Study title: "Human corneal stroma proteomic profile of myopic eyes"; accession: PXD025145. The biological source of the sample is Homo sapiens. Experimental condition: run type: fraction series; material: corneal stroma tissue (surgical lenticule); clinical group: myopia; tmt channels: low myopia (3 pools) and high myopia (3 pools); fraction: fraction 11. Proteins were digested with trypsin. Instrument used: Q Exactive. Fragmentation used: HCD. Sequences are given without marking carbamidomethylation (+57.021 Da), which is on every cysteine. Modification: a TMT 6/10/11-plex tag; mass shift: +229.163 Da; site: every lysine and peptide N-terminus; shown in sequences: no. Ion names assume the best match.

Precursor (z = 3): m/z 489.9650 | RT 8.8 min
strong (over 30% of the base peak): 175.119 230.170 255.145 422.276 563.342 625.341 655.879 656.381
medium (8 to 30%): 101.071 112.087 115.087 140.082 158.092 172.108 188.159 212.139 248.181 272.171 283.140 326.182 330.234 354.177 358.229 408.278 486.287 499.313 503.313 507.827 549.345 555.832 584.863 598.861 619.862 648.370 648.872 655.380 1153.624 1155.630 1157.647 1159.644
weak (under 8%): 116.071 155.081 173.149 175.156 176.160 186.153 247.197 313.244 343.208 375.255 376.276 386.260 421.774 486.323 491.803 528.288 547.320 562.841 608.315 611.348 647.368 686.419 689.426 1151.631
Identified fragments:
- 101.071: Imm-Q
- 112.087: Imm-R-NH3
- 158.092: y1-NH3
- 172.108: y3 2+
- 175.119: y1
- 230.170: tag ion
- 255.145: y2-NH3
- 272.171: y2
- 283.140: internal-PGQ
- 326.182: y3-NH3
- 330.234: a1
- 343.208: y3
- 354.177: internal-PGQA
- 358.229: b1
- 422.276: b3 2+
- 486.287: b2
- 491.803: y7 2+
- 499.313: b5 2+
- 528.288: y5
- 547.320: y8-NH3 2+
- 555.832: y8 2+
- 563.342: b6 2+
- 598.861: b7 2+
- 608.315: y6-NH3
- 625.341: y6
Putative IDs:
1) QQKPGQAPR, firm, 99%
Mods: only the fixed ones; Share of listed intensity explained: 55%; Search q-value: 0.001; Precursor neutral mass: 1466.873 Da; Order taken from the database: none